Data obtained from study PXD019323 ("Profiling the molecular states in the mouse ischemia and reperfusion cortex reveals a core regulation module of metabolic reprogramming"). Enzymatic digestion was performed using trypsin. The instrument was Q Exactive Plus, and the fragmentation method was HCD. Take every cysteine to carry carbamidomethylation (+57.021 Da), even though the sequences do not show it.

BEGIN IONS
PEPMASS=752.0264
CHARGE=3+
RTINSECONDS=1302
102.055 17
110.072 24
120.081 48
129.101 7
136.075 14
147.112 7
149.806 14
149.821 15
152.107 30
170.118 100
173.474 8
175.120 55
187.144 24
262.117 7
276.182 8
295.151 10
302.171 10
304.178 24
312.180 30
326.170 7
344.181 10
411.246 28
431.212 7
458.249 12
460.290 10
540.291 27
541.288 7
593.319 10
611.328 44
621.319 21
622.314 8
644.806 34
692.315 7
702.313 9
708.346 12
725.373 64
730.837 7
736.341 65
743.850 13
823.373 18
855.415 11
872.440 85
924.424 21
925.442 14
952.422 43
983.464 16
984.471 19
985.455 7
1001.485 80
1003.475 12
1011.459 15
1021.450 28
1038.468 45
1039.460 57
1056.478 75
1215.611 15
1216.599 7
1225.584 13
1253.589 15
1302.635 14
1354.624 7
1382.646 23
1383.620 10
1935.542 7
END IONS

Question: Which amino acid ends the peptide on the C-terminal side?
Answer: Residue: arginine (R).

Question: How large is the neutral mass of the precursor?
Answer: It is 2253.057 Da, since (m/z − 1.00728) × 3 gives that value.

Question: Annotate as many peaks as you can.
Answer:
- y1, 175.12
- y2, 312.18
- y3, 411.25
- y4, 540.29
- y5, 611.33
- y6, 725.37
- y7, 872.44
- y8, 1001.49
- y9, 1215.61
- y10, 1302.64
- b2, 304.18
- b4, 458.25
- b5, 621.32
- b6, 736.34
- b7, 823.37
- b8, 952.42
- b9, 1039.46
- b10, 1253.59
- b11, 1382.65
- y2-NH3, 295.15
- y5-H2O, 593.32
- y6-NH3, 708.35
- y7-NH3, 855.42
- y8-H2O, 983.46
- y8-NH3, 984.47
- b9-H2O, 1021.45
- a2, 276.18
- a8, 924.42
- a9, 1011.46
- a10, 1225.58
- internal SK(hib), 302.17
- internal K(hib)E-H2O, 326.17
- internal K(hib)E, 344.18
- internal ESK(hib), 431.21
- imm. E, 102.06
- imm. H, 110.07
- imm. F, 120.08
- imm. Y, 136.08

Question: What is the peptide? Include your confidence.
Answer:
- RFPGYDSESK(hib)EFNAEVHR: 90%

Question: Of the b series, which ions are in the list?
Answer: b2, b4, b5, b6, b7, b8, b9, b10 and b11.

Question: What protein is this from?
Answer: Large ribosomal subunit protein uL18 (Rpl5, P47962), residues 179 to 196.